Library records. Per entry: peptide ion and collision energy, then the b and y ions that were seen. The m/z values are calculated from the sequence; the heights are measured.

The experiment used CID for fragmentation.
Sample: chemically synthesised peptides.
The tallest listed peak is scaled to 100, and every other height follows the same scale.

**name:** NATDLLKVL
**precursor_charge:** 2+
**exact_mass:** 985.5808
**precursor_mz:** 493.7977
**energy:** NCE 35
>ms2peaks
186.087;24 "b2"
231.170;43 "y2"
287.135;10 "b3"
293.220;1 "y5 2+"
359.265;32 "y3"
378.716;13 "b7 2+"
401.258;6 "y7 2+"
402.162;10 "b4"
428.250;63 "b8 2+"
436.776;19 "y8 2+"
472.349;29 "y4"
515.246;10 "b5"
585.433;10 "y5"
628.330;45 "b6"
700.460;34 "y6"
756.425;65 "b7"
801.508;56 "y7"
855.493;100 "b8"
872.545;3 "y8"

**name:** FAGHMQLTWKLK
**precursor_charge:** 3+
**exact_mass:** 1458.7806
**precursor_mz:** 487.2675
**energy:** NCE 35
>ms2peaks
147.113;1 "y1"
207.100;1 "b4 2+"
219.113;10 "b2"
260.197;3 "y2"
276.134;2 "b3"
287.689;1 "y4 2+"
338.213;5 "y5 2+"
388.292;3 "y3"
393.192;4 "b7 2+"
394.755;2 "y6 2+"
413.193;4 "b4"
443.716;6 "b8 2+"
458.784;9 "y7 2+"
544.234;2 "b5"
574.371;18 "y4"
592.834;6 "y9 2+"
621.345;100 "y10 2+"
656.863;56 "y11 2+"
657.345;56 "b11 2+"
672.292;5 "b6"
675.419;18 "y5"
785.376;5 "b7"
788.503;5 "y6"
886.424;1 "b8"
916.561;1 "y7"
1047.602;1 "y8"
1072.503;1 "b9"

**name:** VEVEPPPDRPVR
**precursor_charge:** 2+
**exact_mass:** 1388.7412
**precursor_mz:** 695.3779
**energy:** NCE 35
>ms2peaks
229.118;5 "b2"
274.187;1 "y2"
328.187;2 "b3"
370.214;1 "y6 2+"
371.240;10 "y3"
418.741;13 "y7 2+"
457.229;1 "b4"
467.267;100 "y8 2+"
510.261;6 "b9 2+"
527.341;32 "y4"
554.282;4 "b5"
581.322;25 "y10 2+"
608.322;4 "b11 2+"
642.368;3 "y5"
645.844;8 "y11 2+"
651.335;22 "b6"
739.421;5 "y6"
748.388;1 "b7"
836.474;5 "y7"
863.415;7 "b8"
933.526;10 "y8"
1019.516;5 "b9"
1062.569;3 "y9"
1116.568;2 "b10"
1161.637;1 "y10"
1215.637;5 "b11"

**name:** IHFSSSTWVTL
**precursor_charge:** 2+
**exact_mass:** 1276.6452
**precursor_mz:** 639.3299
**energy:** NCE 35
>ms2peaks
233.150;37 "y2"
251.150;3 "b2"
332.218;5 "y3"
398.219;2 "b3"
473.725;6 "b8 2+"
485.251;2 "b4"
518.297;5 "y4"
523.259;24 "b9 2+"
572.283;6 "b5"
573.783;100 "b10 2+"
582.788;6 "y10 2+"
619.345;3 "y5"
659.315;1 "b6"
706.377;1 "y6"
760.362;6 "b7"
793.409;2 "y7"
880.441;1 "y8"
946.442;18 "b8"
1027.510;4 "y9"
1045.510;79 "b9"
1146.558;5 "b10"
1164.568;1 "y10"

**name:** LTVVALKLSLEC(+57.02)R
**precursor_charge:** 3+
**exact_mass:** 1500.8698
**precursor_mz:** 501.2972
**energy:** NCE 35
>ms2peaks
168.078;1 "y2 2+"
175.119;2 "y1"
215.139;11 "b2"
232.600;1 "y3 2+"
289.142;2 "y4 2+"
314.207;2 "b3"
332.658;2 "y5 2+"
335.150;2 "y2"
363.250;2 "b7 2+"
389.200;5 "y6 2+"
413.276;6 "b4"
419.792;4 "b8 2+"
453.247;7 "y7 2+"
463.308;6 "b9 2+"
464.192;8 "y3"
484.313;24 "b5"
509.789;7 "y8 2+"
519.850;2 "b10 2+"
545.308;29 "y9 2+"
577.276;4 "y4"
584.371;1 "b11 2+"
594.842;43 "y10 2+"
597.397;2 "b6"
644.376;100 "y11 2+"
664.308;4 "y5"
664.386;4 "b12 2+"
694.900;17 "y12 2+"
725.492;2 "b7"
777.392;3 "y6"
838.576;1 "b8"
905.487;1 "y7"
925.608;1 "b9"
1089.609;1 "y9"

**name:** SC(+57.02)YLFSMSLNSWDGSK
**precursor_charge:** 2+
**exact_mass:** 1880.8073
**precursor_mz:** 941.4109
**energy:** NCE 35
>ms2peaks
291.166;4 "y3"
406.193;8 "y4"
411.133;15 "b3"
497.235;1 "y9 2+"
524.217;14 "b4"
592.273;11 "y5"
606.272;1 "y11 2+"
671.286;26 "b5"
679.305;32 "y6"
736.348;1 "y13 2+"
758.318;9 "b6"
793.348;55 "y7"
817.880;9 "y14 2+"
889.358;21 "b7"
906.432;30 "y8"
976.390;11 "b8"
993.464;85 "y9"
1089.474;10 "b9"
1124.504;35 "y10"
1203.517;12 "b10"
1211.536;100 "y11"
1290.549;9 "b11"
1358.604;56 "y12"
1471.689;16 "y13"
1476.629;4 "b12"
1591.656;7 "b13"
1634.752;7 "y14"
1648.677;1 "b14"
1735.709;4 "b15"

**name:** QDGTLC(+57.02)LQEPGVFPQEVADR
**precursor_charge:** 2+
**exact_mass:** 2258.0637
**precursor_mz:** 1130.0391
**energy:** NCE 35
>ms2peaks
361.183;3 "y3"
402.162;1 "b4"
460.251;3 "y4"
515.246;3 "b5"
559.285;1 "y10 2+"
589.294;4 "y5"
672.333;1 "y12 2+"
675.277;2 "b6"
736.362;1 "y13 2+"
788.361;4 "b7"
814.405;58 "y7"
872.920;2 "y15 2+"
916.419;6 "b8"
929.462;2 "y16 2+"
961.474;62 "y8"
1008.496;8 "y18 2+"
1045.462;23 "b9"
1060.542;2 "y9"
1066.010;2 "y19 2+"
1117.564;3 "y10"
1214.616;100 "y11"
1298.604;18 "b12"
1343.659;24 "y12"
1445.673;12 "b13"
1471.718;7 "y13"
1584.802;6 "y14"
1670.784;1 "b15"
1744.832;6 "y15"
1799.827;1 "b16"
1857.916;1 "y16"
1898.895;2 "b17"
1969.932;1 "b18"